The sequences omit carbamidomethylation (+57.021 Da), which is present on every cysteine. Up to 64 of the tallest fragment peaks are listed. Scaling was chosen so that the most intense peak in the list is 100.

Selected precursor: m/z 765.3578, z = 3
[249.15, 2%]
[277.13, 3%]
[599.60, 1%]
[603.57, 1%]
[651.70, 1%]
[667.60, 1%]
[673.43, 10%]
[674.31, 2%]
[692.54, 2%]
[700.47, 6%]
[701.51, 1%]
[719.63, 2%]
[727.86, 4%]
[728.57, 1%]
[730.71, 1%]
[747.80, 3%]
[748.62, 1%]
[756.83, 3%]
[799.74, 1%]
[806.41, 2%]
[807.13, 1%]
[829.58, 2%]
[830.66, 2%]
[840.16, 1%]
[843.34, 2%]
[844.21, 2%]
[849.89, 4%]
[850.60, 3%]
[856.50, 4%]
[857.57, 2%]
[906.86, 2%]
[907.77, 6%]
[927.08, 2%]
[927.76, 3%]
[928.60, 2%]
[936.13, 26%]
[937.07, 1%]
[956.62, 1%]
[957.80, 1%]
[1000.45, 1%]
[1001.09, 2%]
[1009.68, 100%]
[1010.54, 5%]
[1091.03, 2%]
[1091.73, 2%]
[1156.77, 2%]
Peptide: LYFGDSVETDEDISK(+8.01)EWSR(+10.01) (90%)
Molecular formula: C88[13C]12H146N18[15N]6O37 | Calculated monoisotopic mass: 2293.0505 Da | Explained intensity: 71% | Backbone bonds with an ion: 6 of 18 | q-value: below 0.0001 | Species: Staphylococcus aureus | Order taken from the database: S6-V7, E8-R19
Fragment ions: y12++ at 756.83; y14++ +SV at 849.89; y15++ +D at 907.77; y16++ +G at 936.13; y17++ +F at 1009.68; y17+++ at 673.43; y18++ +Y at 1091.03; y18+++ at 727.86; b2+ +LY at 277.13; y12-H2O++ at 747.80; y16-H2O++ at 927.08; a2+ at 249.15

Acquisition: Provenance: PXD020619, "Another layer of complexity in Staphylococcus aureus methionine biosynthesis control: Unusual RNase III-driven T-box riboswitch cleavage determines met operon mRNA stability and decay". The sample comes from Staphylococcus aureus subsp. aureus str. Newman. Protein digestion was performed with trypsin. MS2 fragmentation method: CID. MS2 resolution: low (0.5 m/z tolerance).